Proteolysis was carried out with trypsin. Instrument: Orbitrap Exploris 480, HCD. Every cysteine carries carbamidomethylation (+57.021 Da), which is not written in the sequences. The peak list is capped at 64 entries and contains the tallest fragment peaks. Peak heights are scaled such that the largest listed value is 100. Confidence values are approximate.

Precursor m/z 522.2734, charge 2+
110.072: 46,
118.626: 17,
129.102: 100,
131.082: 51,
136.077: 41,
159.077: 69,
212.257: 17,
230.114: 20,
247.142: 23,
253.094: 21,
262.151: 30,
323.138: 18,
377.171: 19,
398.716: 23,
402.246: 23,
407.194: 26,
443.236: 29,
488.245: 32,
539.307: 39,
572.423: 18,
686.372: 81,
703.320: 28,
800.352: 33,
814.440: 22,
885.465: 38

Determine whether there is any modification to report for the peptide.
No reportable modification.

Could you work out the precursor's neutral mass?
1042.532 Da, the result of (m/z minus 1.00728) times 2.

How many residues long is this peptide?
Peptide length = 9 residues.

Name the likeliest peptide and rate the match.
SAAQFHNLR, secure

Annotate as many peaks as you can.
686.37 [y5]; 159.08 [b2]; 131.08 [a2]; 110.07 [imm(H)]; 539.31 [y4]; 885.47 [y7]; 443.24 [y7²⁺]; 402.25 [y3]; 814.44 [y6]; 230.11 [b3]

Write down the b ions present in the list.
b2 and b3.

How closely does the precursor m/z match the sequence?
We calculate m/z 522.2727, so the error is +1.4 ppm.